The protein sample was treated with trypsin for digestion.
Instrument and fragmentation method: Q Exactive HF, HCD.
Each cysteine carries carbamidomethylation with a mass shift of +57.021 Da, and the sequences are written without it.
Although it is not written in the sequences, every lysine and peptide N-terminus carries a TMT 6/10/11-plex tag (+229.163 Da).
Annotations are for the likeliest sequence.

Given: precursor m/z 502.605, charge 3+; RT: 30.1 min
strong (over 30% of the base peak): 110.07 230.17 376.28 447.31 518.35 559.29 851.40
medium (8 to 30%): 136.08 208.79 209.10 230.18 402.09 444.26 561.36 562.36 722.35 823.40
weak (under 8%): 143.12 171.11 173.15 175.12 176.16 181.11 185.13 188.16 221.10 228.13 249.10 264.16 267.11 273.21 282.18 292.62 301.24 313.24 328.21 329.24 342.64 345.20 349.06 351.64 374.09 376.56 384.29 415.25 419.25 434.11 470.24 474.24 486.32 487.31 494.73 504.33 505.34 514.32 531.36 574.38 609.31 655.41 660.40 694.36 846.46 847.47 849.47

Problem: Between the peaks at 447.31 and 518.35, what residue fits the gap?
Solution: Spacing 71.04 -> alanine (A), residue mass 71.04.

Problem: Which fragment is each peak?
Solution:
- H immonium, 110.07
- Y immonium, 136.08
- int. HA-CO, 181.11
- int. HA, 209.10
- whole tag, 230.17
- int. EH-H2O, 249.10
- int. EH, 267.11
- a1, 301.24
- y4^2, 328.21
- b1, 329.24
- y1, 376.28
- b2, 444.26
- y2, 447.31
- b6^2, 494.73
- y3, 518.35
- b3, 559.29
- y4, 655.41
- a4, 694.36
- b4, 722.35
- a5, 823.40
- b5, 851.40

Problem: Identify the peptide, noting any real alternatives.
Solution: VDDYEHAAK
Posterior probability: 0.99
Competing matches: nothing close